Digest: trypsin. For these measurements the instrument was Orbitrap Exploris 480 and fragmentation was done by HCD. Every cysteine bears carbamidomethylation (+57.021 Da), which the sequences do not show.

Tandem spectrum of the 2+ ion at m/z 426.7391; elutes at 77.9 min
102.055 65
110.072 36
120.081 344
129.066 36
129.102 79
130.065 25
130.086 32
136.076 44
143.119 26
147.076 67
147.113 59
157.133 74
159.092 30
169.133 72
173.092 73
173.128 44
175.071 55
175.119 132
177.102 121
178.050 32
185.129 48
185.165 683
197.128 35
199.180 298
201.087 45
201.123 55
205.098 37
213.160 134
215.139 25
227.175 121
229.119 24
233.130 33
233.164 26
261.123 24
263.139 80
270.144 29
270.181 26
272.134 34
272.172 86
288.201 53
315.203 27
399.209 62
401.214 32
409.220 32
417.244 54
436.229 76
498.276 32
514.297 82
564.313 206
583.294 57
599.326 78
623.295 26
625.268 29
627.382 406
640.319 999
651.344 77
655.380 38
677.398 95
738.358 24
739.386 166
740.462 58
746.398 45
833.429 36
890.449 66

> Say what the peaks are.
Imm-F = 120.081; y1 = 175.119; int(GF-CO) = 177.102; a2 = 185.165; int(GF) = 205.098; b2 = 213.160; b3 = 270.181; y2-NH3 = 272.134; b4 = 417.244; y3 = 436.229; b5 = 564.313; y4 = 583.294; y5-NH3 = 623.295; y5 = 640.319; y6 = 739.386

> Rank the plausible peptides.
LVGFFNR
Confidence: 99%

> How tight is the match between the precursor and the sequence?
By calculation the m/z is 426.7400, which means an error of -2.0 ppm.

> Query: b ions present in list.
b2, b3, b4 and b5.

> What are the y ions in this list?
y1, y3, y4, y5 and y6.